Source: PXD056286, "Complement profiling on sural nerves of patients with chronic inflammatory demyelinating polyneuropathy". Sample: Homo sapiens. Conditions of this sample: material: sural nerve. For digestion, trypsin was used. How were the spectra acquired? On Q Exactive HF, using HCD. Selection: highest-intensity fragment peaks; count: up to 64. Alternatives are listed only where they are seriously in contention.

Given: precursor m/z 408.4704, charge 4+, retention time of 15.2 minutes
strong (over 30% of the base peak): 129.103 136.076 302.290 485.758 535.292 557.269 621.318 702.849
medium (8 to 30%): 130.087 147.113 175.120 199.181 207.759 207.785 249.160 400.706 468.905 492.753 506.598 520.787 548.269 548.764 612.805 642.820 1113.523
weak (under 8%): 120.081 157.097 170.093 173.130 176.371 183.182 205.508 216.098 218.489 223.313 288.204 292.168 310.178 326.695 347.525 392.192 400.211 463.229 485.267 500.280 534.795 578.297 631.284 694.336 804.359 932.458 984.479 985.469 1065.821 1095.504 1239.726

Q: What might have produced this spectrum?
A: IIYKENERFQYK, probability 99%

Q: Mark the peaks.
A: Imm-F 120.081 | y(1)-H2O 129.103 | y(1)-NH3 130.087 | Imm-Y 136.076 | y(1) 147.113 | a(2) 199.181 | y(2)-H2O 292.168 | y(2) 310.178 | y(10) 3+ 468.905 | y(7) 2+ 492.753 | y(11) 3+ 506.598 | y(8)-H2O 2+ 548.269 | y(8)-NH3 2+ 548.764 | y(8) 2+ 557.269 | y(9)-NH3 2+ 612.805 | y(9) 2+ 621.318 | y(10)-NH3 2+ 694.336 | y(10) 2+ 702.849 | y(7) 984.479 | y(8)-H2O 1095.504 | y(8) 1113.523

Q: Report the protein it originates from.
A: Complement factor H (CFH, P08603), residues 225 to 236.

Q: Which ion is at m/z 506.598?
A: It is y(11) 3+ at m/z 506.598: the last 11 residues (IYKENERFQYK), charge 3+.

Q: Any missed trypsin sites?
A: Missed cleavage count: 2; located after K4 and R8.

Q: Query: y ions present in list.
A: y1, y2, y7, y8, y9, y10 and y11.